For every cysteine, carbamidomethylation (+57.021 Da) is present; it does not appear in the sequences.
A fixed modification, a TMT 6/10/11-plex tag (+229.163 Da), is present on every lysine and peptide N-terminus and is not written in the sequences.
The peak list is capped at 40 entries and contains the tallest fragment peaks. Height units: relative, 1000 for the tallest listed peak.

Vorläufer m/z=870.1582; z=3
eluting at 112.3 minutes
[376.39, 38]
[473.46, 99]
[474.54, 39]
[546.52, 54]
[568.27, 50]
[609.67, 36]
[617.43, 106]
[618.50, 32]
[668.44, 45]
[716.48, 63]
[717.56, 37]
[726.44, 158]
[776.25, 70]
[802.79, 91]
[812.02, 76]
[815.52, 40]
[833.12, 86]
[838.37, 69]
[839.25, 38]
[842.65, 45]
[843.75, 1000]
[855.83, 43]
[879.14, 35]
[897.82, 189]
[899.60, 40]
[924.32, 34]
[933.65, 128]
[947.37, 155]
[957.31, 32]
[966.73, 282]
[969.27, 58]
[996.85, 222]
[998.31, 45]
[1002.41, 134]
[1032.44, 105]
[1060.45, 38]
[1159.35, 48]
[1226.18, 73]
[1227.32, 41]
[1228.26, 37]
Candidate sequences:
1. GNTDNKEYAVNEVVAGIK | 0.99
PTMs: only the fixed ones | Elemental formula: C106[13C]12H193N26[15N]3O36 | Error: +2.0 ppm | Share of listed intensity explained: 33% | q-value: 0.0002 | Organism: Homo sapiens | Measured neutral mass: 2607.453 Da | Stretches of unproven order: G1-A9, V14-A15, G16-I17
Matched peaks: 376.39 = y1, 546.52 = y3, 617.43 = y4 or b4, 716.48 = y5, 717.56 = y5 isotope, 726.44 = b9 2+, 776.25 = b10 2+, 815.52 = y6, 833.12 = b11 2+, 897.82 = b12 2+, 947.37 = b13 2+, 996.85 = y14 2+ or b14 2+, 1032.44 = b15 2+

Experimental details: Organism: Homo sapiens. Sample details: run type: fraction series; material: hiPSC-derived pancreatic endocrine cells and adult pancreatic islets (mixed in TMT pool); extract: basic pH reversed-phase peptide fraction. Enzymatic digestion was performed using trypsin. Peptides were fragmented with CID and the spectra were recorded on Orbitrap Fusion. Fragment m/z values are accurate only to about 0.5.